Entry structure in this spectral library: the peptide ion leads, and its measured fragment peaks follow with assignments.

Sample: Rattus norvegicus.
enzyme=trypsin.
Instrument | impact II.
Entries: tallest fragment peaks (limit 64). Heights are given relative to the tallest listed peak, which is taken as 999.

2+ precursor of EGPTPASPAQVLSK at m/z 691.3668
171.1128: 35, 175.1165: 13, 181.0968: 14, 187.0683: 20 (b_2), 199.1102: 21, 216.1327: 13 (y_2-H2O), 228.1313: 19, 234.1455: 57 (y_2),
238.1166: 23, 256.1267: 62 (a_3), 266.1145: 56 (b_3-H2O), 284.1238: 16 (b_3), 297.1551: 14 (internal PAQ), 321.1543: 43, 322.1370: 12, 339.1657: 116,
340.1439: 16, 347.2237: 31 (y_3), 349.1522: 64, 350.1425: 35, 357.1754: 49 (a_4), 367.1595: 208 (b_4-H2O), 367.2010: 19, 385.1736: 125 (b_4),
396.2251: 29 (internal PAQV), 418.2108: 20, 420.1839: 14, 424.2097: 17, 446.1923: 14, 446.2969: 21 (y_4), 464.2159: 55 (b_5-H2O), 483.2533: 41,
507.2578: 17, 519.8020: 16, 535.2560: 47 (b_6-H2O), 549.8087: 12 (y_11^2+), 552.2777: 35 (internal PASPAQ), 554.8005: 30, 557.3292: 18 (y_5-NH3), 594.2882: 19,
596.3452: 20, 604.2631: 34, 626.8491: 18 (y_13^2+), 640.2994: 18 (b_7), 645.3945: 14 (y_6), 651.3438: 37, 672.3520: 22, 673.8575: 13,
682.3621: 14 (precursor-H2O^2+), 734.9203: 13, 738.3735: 17, 742.4446: 269 (y_7), 764.4227: 31, 811.4647: 13 (y_8-H2O), 829.4770: 173 (y_8), 868.4899: 12,
900.5176: 112 (y_9), 925.5081: 18, 963.5380: 13, 979.5551: 19 (y_10-H2O), 980.5399: 14 (y_10-NH3), 997.5667: 999 (y_10), 1098.6149: 56 (y_11), 1195.6572: 46 (y_12)
Certainty: 99%

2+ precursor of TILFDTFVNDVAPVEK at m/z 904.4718
167.0815: 100, 168.0653: 166, 187.1392: 525, 202.8639: 145, 215.1357: 462 (b_2), 221.1227: 258, 223.1515: 89, 227.1738: 103,
230.0717: 100, 233.1635: 282, 261.1993: 90, 270.1874: 146, 274.0849: 160, 276.7206: 94, 279.0966: 104, 291.0733: 110,
299.1694: 87, 304.1681: 116, 307.1405: 131, 328.2189: 396 (b_3), 330.0669: 97, 334.1695: 88, 345.1014: 87, 356.2222: 89,
361.1843: 103 (internal FVN), 375.1486: 107, 375.2195: 201 (y_3), 376.1715: 122, 397.2034: 202 (internal APVE), 413.2102: 99, 458.2151: 173, 472.2787: 999 (y_4),
482.2283: 108, 492.1757: 88, 492.1981: 164, 511.2556: 121, 515.4301: 159, 517.2635: 88, 518.2253: 98, 538.2618: 102,
543.3105: 141 (y_5), 553.2559: 213, 559.2435: 93, 571.3030: 131, 579.3002: 103, 583.3083: 102, 600.8494: 94, 600.9863: 113,
606.2875: 131, 642.3552: 118, 642.3804: 251 (y_6), 646.2785: 110, 687.3820: 112, 757.4141: 111 (y_7), 776.4317: 92, 801.4258: 94,
820.4094: 158 (b_7-H2O), 827.3434: 139, 871.4476: 126 (y_8), 971.5191: 94, 1034.5002: 88 (b_9-NH3), 1120.9884: 109, 1171.5203: 89, 1690.8176: 101
Certainty: 99%

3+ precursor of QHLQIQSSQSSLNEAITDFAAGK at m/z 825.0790
240.1470: 104, 242.1541: 187, 244.0862: 190, 249.0970: 169 (b_2-NH3), 266.1226: 187 (b_2), 267.1090: 118, 275.1683: 143 (y_3), 285.1212: 174,
303.1358: 117, 315.1303: 167 (internal NEA), 340.1441: 114, 346.2088: 451 (y_4), 356.1690: 105, 362.1741: 104, 364.1517: 104 (internal TDF), 372.1466: 94,
379.2077: 225 (b_3), 400.1487: 95, 435.2130: 103, 452.2313: 110, 462.2275: 143, 469.2639: 114, 490.2451: 427 (b_4-NH3), 493.2761: 176 (y_5),
502.7721: 119, 506.2293: 220, 507.2686: 312 (b_4), 512.2249: 115, 516.2452: 126, 530.2385: 107, 560.2717: 96 (b_10-H2O^2+), 569.2816: 153 (b_10^2+),
570.3053: 119, 575.3320: 148, 591.3193: 140, 592.3511: 232 (a_5), 603.3215: 209 (b_5-NH3), 604.2976: 112 (b_11-NH3^2+), 608.3058: 150 (y_6), 620.3498: 441 (b_5),
709.3502: 999 (y_7), 718.3392: 138, 731.3915: 150 (b_6-NH3), 748.4059: 735 (b_6), 799.4037: 135, 818.4246: 283 (b_7-NH3), 822.4332: 861 (y_8), 835.4448: 342 (b_7),
893.4678: 594 (y_9), 904.4631: 304 (b_8-H2O), 982.4654: 116 (b_18-NH3^2+), 1005.5073: 100 (y_10-NH3), 1022.5189: 299 (y_10), 1119.5321: 144 (b_10-H2O), 1120.5364: 271 (b_10-NH3), 1136.5500: 521 (y_11),
1147.5085: 106, 1188.5648: 333, 1206.5952: 129 (b_11-H2O), 1207.5597: 99 (b_11-NH3), 1224.5880: 234 (b_11), 1249.6311: 210 (y_12), 1338.6741: 93, 1562.7169: 192
Certainty: 99%

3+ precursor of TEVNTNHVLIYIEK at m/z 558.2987
168.0672: 263, 173.0943: 224, 175.1191: 182, 182.0655: 173, 185.0900: 340, 188.0972: 314, 203.1025: 945 (a_2), 214.1187: 195,
231.0980: 542 (b_2), 237.1349: 230, 243.1370: 190, 249.1180: 175, 249.1571: 332, 252.1212: 225, 258.1437: 999 (y_2-H2O), 272.1623: 183,
276.1551: 264 (y_2), 294.1458: 257, 322.1400: 347, 351.1807: 214, 353.1593: 398 (internal TNH), 366.1711: 241, 384.2656: 222, 389.2392: 345 (y_3),
407.1931: 376, 429.2086: 286 (internal VNTN), 439.2031: 472 (b_8-H2O^2+), 446.2279: 186, 461.2544: 192, 463.2419: 194, 464.2320: 173, 467.2062: 222,
483.2863: 177, 511.2422: 213, 538.2628: 205, 550.2570: 189, 552.2993: 432 (y_4), 566.2621: 799, 577.3397: 224, 610.2861: 220,
615.3435: 392 (y_10^2+), 629.3157: 169, 638.3179: 421, 664.3394: 230, 665.3878: 241 (y_5), 679.3505: 272, 695.3138: 206, 750.3214: 188,
778.4172: 461, 778.4725: 509 (y_6), 792.4338: 404, 803.4025: 178, 869.3699: 202, 877.5430: 207 (y_7), 891.5132: 190, 894.3690: 238,
938.4849: 404, 955.4894: 477, 1008.4614: 262, 1021.5580: 224, 1054.5566: 203, 1140.6095: 335, 1442.7932: 230 (y_12), 1458.6691: 208
Certainty: 99%